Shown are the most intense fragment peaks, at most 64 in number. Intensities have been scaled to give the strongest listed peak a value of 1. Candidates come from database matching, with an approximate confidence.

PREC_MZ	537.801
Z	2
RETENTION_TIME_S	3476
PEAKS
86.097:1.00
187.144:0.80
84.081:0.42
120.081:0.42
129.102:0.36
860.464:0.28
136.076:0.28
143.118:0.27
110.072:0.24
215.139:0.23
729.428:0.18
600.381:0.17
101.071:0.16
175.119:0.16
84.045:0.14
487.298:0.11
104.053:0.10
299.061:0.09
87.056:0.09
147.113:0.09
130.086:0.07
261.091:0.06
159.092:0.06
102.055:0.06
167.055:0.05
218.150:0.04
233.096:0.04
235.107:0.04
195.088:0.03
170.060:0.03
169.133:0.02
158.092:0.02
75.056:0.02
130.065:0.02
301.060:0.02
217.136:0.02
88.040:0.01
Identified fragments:
84.045  immonium E-18
86.097  immonium L/I
101.071  immonium Q
102.055  immonium E
104.053  immonium M
158.092  y1-17
175.119  y1
187.144  a2
215.139  b2
233.096  internal ME-28
261.091  internal ME
487.298  y4
600.381  y5
729.428  y6
860.464  y7
Likeliest peptide: TLMELAQLR (very high)
Modified residues: none
Molecular formula: C46H83N13O14S
Intensity explained: 57%
Bonds covered: 5 of 8
Observed mass: 1073.587 Da
Stretches of unproven order: T1-L2, A6-L8

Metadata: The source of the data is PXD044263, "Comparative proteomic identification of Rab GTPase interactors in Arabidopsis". The sample derives from Arabidopsis thaliana. Recorded for this sample: strain: Col-0; material: roots; treatment: naphthyl acetic acid; dose: 5 µM; time: 3 days after treatment (17 days growth); medium: 0.3x Murashige and Skoog, 1% sucrose, liquid; extract: anti-GFP co-immunoprecipitation of crosslinked microsomes. Digested with trypsin. What were the spectra measured on? Q Exactive.